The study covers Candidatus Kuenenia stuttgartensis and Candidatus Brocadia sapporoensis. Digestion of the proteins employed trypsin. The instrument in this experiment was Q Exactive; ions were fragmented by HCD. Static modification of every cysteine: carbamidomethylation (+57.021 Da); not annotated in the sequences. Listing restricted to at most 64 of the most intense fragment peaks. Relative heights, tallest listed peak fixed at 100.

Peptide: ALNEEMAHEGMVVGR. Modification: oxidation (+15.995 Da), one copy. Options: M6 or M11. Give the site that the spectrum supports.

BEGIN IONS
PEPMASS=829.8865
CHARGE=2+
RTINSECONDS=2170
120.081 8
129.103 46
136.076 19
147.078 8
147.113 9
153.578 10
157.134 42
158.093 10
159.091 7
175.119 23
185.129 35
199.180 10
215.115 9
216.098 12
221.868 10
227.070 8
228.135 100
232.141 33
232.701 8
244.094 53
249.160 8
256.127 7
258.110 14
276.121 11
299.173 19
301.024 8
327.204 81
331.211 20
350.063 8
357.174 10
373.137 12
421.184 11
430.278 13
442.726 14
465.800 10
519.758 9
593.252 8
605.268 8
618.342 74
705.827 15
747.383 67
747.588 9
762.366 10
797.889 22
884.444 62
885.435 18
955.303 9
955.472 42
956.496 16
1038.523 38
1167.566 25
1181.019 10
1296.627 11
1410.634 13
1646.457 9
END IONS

The answer is M6, corresponding to ALNEEM[Oxidation]AHEGMVVGR. The ion evidence from y6 at 618.342, y7 at 747.383 and y8 at 884.444 matches a modified M6 and not a modification on M11.

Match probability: 99%
Fragment matches: 157.134 -> a2 | 158.093 -> y1-NH3 | 175.119 -> y1 | 185.129 -> b2 | 215.115 -> y2-NH3 | 232.141 -> y2 | 299.173 -> b3 | 331.211 -> y3 | 373.137 -> int NEE | 430.278 -> y4 | 442.726 -> y8++ | 618.342 -> y6 | 747.383 -> y7 | 797.889 -> parent-CH4SO++ | 884.444 -> y8 | 955.472 -> y9 | 1038.523 -> y10-CH4SO | 1167.566 -> y11-CH4SO